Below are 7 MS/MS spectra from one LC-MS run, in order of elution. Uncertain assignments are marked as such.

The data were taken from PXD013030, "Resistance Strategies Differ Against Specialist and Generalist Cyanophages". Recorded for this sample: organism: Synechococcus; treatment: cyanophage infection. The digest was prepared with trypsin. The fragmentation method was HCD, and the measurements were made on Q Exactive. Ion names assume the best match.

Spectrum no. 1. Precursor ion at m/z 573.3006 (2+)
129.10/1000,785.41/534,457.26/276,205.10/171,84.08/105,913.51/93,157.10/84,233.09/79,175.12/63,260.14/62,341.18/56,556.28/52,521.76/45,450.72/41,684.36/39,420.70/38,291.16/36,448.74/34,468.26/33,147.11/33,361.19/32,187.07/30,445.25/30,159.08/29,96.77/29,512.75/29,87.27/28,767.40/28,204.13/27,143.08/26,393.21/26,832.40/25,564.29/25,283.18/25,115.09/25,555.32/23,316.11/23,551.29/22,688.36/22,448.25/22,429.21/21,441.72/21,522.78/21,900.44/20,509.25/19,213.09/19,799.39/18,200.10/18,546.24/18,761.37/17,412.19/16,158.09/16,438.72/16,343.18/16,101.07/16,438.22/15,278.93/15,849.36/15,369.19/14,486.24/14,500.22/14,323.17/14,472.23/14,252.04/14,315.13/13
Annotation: 147.11 -> y1 +K, 291.16 -> y3 +GS, 688.36 -> y6 +DPK(cam), 785.41 -> y7 +P, 393.21 -> y7 2+, 913.51 -> y8 +K, 457.26 -> y8 2+, 522.78 -> y9 2+ +M, 233.09 -> b2 +TM, 361.19 -> b3 +K, 129.10 -> y1-H2O, 555.32 -> y5-H2O, 767.40 -> y7-H2O, 448.25 -> y8-H2O 2+, 448.74 -> y8-NH3 2+, 343.18 -> b3-H2O, 205.10 -> a2, 564.29 -> precursor-H2O 2+, 341.18 -> KPD internal, 84.08 -> immonium K-NH3
Top candidate: TMKPDPK(cam)GSK
Estimated probability: 70%
Alternatives: nothing close
Neutral mass: 1144.587 Da

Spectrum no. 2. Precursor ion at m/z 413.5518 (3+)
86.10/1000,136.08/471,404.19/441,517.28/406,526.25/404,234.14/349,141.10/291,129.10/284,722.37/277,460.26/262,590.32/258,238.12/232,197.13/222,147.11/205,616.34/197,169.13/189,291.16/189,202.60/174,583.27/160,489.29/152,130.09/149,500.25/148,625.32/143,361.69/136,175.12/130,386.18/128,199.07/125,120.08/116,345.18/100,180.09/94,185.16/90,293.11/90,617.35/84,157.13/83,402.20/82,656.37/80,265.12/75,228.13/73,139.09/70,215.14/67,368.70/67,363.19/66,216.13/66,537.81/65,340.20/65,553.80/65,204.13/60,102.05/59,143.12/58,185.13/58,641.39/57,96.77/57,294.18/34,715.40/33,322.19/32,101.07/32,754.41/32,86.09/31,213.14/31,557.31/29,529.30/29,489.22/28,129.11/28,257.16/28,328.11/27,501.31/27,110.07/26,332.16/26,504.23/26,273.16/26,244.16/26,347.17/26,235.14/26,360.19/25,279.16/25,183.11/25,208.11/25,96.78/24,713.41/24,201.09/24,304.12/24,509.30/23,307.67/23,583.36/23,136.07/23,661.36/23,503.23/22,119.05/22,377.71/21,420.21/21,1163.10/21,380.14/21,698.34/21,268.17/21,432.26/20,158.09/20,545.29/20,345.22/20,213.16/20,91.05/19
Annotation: 147.11 -> y1 +K, 234.14 -> y2 +S, 363.19 -> y3 +E, 526.25 -> y4 +Y, 625.32 -> y5 +V, 722.37 -> y6 +P, 361.69 -> y6 2+, 279.16 -> y7 3+ +L, 257.16 -> b2 +(cam)-KA, 404.19 -> b3 +M(ox), 202.60 -> b3 2+, 517.28 -> b4 +L, 307.67 -> b5 2+ +P, 129.10 -> y1-H2O, 130.09 -> y1-NH3, 216.13 -> y2-H2O, 345.18 -> y3-H2O, 120.08 -> b2-H2O 2+, 340.20 -> b3-CH4SO, 386.18 -> b3-H2O, 500.25 -> b4-NH3, 169.13 -> PV-CO internal, 197.13 -> PV internal, 265.12 -> YE-CO internal, 293.11 -> YE internal, 332.16 -> AM(ox)L internal, 360.19 -> PVY internal, 380.14 -> YES internal, 86.10 -> immonium L/I, 102.05 -> immonium E, 136.08 -> immonium Y
Top candidate: (cam)-KAM(ox)LPVYESK
Estimated probability: 60%
Alternatives: K(cam)AM(ox)LPVYESK - 15%
Neutral mass: 1237.634 Da

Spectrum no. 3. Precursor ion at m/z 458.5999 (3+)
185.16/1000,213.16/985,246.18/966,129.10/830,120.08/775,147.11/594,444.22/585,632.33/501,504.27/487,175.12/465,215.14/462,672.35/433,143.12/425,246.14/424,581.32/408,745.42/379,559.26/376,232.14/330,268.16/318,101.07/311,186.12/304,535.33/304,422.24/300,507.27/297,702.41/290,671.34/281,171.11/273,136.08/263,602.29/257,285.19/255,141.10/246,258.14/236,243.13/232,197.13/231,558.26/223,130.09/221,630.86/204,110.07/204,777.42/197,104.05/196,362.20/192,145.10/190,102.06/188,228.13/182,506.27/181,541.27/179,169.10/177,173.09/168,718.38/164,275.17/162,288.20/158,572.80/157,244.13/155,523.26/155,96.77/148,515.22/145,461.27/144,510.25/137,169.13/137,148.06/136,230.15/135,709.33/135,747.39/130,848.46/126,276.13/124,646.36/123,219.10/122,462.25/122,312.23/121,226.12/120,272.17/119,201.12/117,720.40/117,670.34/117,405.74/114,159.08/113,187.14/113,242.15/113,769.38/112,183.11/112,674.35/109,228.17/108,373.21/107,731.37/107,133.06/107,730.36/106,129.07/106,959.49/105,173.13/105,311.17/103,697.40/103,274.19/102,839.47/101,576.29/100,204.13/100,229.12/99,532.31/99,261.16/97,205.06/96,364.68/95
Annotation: 147.11 -> y1 +K, 275.17 -> y2 +Q, 422.24 -> y3 +F, 535.33 -> y4 +L, 268.16 -> y4 2+, 720.40 -> y6 +GQ, 777.42 -> y7 +G, 848.46 -> y8 +A, 581.32 -> y10 2+ +K(cam)Q, 630.86 -> y11 2+ +V, 213.16 -> b2 +IV, 839.47 -> b8, 129.10 -> y1-H2O, 130.09 -> y1-NH3, 258.14 -> y2-NH3, 646.36 -> y5-NH3, 959.49 -> y9-NH3, 572.80 -> y10-NH3 2+, 185.16 -> a2, 101.07 -> immonium Q, 120.08 -> immonium F
Top candidate: IVK(cam)QAGGQLFQK
Estimated probability: 75%
Alternatives: nothing close
Neutral mass: 1372.778 Da

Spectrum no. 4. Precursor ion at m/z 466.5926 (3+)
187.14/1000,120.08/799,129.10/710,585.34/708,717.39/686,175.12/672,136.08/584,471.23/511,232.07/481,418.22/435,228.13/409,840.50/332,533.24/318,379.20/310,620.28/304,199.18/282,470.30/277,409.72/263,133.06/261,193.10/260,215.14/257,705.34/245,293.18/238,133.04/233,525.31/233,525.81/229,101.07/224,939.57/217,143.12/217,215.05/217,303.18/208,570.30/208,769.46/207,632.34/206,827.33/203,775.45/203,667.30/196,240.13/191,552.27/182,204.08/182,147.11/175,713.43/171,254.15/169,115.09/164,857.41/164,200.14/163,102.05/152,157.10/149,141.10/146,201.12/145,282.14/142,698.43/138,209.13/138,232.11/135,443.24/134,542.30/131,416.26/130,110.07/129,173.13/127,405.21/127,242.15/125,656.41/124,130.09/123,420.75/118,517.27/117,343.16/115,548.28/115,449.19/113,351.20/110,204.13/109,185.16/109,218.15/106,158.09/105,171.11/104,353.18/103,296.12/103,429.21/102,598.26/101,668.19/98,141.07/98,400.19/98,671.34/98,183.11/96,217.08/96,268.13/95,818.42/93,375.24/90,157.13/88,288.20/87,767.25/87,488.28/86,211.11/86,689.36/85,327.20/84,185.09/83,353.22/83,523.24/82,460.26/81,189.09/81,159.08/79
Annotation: 175.12 -> y1 +R, 303.18 -> y3 +GA, 585.34 -> y5 +PK(cam), 293.18 -> y5 2+, 698.43 -> y6 +L, 769.46 -> y7 +A, 840.50 -> y8 +A, 420.75 -> y8 2+, 939.57 -> y9 +V, 232.07 -> b2 +AC(cam), 158.09 -> y1-NH3, 525.81 -> y10-NH3 2+, 204.08 -> a2, 101.07 -> immonium Q, 133.04 -> immonium C(cam)
Top candidate: AC(cam)VQVAALPK(cam)GAR
Estimated probability: 75%
Alternatives: nothing close
Neutral mass: 1396.756 Da

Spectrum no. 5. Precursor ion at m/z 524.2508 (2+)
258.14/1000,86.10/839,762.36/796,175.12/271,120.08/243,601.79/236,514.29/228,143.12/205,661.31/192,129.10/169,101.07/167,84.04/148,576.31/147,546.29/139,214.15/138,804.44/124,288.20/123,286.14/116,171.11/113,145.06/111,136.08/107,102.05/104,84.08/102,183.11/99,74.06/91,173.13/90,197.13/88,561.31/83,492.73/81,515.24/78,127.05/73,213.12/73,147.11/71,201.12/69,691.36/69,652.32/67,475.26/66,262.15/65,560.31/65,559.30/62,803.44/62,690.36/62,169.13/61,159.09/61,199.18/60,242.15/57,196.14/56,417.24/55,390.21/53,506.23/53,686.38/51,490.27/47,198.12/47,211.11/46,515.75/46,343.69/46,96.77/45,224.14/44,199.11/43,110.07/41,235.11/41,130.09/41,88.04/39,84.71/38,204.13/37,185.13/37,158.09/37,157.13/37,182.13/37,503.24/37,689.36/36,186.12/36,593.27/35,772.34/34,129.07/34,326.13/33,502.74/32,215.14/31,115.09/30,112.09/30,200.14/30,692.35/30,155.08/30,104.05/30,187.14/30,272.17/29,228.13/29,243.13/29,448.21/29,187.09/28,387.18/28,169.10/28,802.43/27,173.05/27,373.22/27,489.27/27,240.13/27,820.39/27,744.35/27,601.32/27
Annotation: 175.12 -> y1 +R, 288.20 -> y2 +L, 417.24 -> y3 +E, 546.29 -> y4 +E, 661.31 -> y5 +D, 762.36 -> y6 +T, 173.05 -> b1 +(cam)-D, 286.14 -> b2 +L, 387.18 -> b3 +T, 158.09 -> y1-NH3, 744.35 -> y6-H2O, 145.06 -> a1, 258.14 -> a2, 515.24 -> precursor-H2O 2+, 187.14 -> LT-CO internal, 197.13 -> LT-H2O internal, 215.14 -> LT internal, 243.13 -> EL internal, 74.06 -> immonium T, 84.04 -> immonium E-H2O, 86.10 -> immonium L/I, 88.04 -> immonium D, 102.05 -> immonium E, 112.09 -> immonium R-NH3
Top candidate: (cam)-DLTDEELR
Estimated probability: 70%
Alternatives: D(cam)LTDEELR - 15%
Neutral mass: 1046.487 Da

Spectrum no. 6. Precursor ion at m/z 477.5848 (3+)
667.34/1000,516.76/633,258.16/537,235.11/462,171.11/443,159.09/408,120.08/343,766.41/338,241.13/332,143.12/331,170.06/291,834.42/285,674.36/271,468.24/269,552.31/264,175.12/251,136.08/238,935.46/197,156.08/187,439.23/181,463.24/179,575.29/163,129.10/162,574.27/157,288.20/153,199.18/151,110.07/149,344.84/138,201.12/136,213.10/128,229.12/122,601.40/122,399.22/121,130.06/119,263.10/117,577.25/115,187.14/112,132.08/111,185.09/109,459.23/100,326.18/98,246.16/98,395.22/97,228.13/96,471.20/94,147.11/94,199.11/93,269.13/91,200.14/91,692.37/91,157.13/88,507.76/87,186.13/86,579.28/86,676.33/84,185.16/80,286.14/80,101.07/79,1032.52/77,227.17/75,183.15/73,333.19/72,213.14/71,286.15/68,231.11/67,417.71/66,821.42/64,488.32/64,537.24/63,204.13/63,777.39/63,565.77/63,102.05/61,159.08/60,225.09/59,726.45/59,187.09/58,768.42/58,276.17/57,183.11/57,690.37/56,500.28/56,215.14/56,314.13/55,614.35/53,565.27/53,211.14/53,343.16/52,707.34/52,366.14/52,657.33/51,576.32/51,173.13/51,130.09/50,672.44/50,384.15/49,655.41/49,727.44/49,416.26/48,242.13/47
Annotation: 156.08 -> y1 +H, 213.10 -> y2 +G, 326.18 -> y3 +L, 463.24 -> y4 +H, 576.32 -> y5 +I, 690.37 -> y6 +N, 777.39 -> y7 +S, 834.42 -> y8 +G, 417.71 -> y8 2+, 935.46 -> y9 +T, 468.24 -> y9 2+, 1032.52 -> y10 +P, 516.76 -> y10 2+, 574.27 -> y11 2+ +D, 171.11 -> b2 +LG, 399.22 -> b4 +ID, 459.23 -> y9-H2O 2+, 507.76 -> y10-H2O 2+, 565.27 -> y11-H2O 2+, 565.77 -> y11-NH3 2+, 143.12 -> a2, 286.14 -> GID internal, 314.13 -> DPT internal, 110.07 -> immonium H
Top candidate: LGIDPTGSNIHLGH
Estimated probability: 99%
Alternatives: nothing close
Theoretical neutral mass: 1429.7314 Da
Neutral mass: 1429.733 Da
Order taken from the database: L1-G2

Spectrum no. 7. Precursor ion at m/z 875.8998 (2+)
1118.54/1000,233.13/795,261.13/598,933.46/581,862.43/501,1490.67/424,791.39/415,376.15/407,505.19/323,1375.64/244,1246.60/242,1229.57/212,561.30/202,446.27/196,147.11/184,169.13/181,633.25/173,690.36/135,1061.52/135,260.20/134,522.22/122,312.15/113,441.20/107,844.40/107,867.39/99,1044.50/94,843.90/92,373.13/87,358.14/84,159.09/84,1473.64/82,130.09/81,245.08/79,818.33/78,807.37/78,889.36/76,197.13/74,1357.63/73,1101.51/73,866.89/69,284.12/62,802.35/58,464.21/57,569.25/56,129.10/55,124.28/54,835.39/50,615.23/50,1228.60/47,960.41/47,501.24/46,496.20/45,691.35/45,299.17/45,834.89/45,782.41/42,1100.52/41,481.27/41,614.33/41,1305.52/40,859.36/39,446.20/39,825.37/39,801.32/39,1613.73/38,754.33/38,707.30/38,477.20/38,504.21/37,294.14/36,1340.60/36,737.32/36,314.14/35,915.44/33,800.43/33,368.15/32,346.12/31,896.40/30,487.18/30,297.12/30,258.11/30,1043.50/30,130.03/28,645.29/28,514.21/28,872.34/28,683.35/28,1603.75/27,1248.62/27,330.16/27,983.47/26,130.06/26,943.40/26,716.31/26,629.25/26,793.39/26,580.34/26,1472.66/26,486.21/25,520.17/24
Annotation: 147.11 -> y1 +K, 260.20 -> y2 +I, 446.27 -> y3 +W, 561.30 -> y4 +D, 791.39 -> y6 +TE, 862.43 -> y7 +A, 933.46 -> y8 +A, 1061.52 -> y9 +Q, 1118.54 -> y10 +G, 1246.60 -> y11 +Q, 1375.64 -> y12 +E, 1490.67 -> y13 +D, 1603.75 -> y14 +L, 261.13 -> b2 +M(ox)L, 376.15 -> b3 +D, 505.19 -> b4 +E, 633.25 -> b5 +Q, 818.33 -> b7 +GQ, 889.36 -> b8 +A, 960.41 -> b9 +A, 1305.52 -> b12 +TED, 129.10 -> y1-H2O, 130.09 -> y1-NH3, 1044.50 -> y9-NH3, 1100.52 -> y10-H2O, 1101.51 -> y10-NH3, 1228.60 -> y11-H2O, 1229.57 -> y11-NH3, 1357.63 -> y12-H2O, 1472.66 -> y13-H2O, 1473.64 -> y13-NH3, 197.13 -> b2-CH4SO, 312.15 -> b3-CH4SO, 358.14 -> b3-H2O, 441.20 -> b4-CH4SO, 487.18 -> b4-H2O, 754.33 -> b7-CH4SO, 825.37 -> b8-CH4SO, 872.34 -> b8-NH3, 896.40 -> b9-CH4SO, 233.13 -> a2, 477.20 -> a4, 843.90 -> precursor-CH4SO 2+, 866.89 -> precursor-H2O 2+, 867.39 -> precursor-NH3 2+, 245.08 -> DE internal, 258.11 -> EQ internal, 314.14 -> QGQ internal, 346.12 -> TED internal, 373.13 -> DEQ internal, 486.21 -> LDEQ internal, 159.09 -> immonium W, 844.40 -> precursor-CH4SO 2+ isotope
Top candidate: M(ox)LDEQGQAATEDWIK
Estimated probability: 99%
Alternatives: nothing close
Theoretical neutral mass: 1749.7880 Da
Neutral mass: 1749.785 Da
Order taken from the database: T10-E11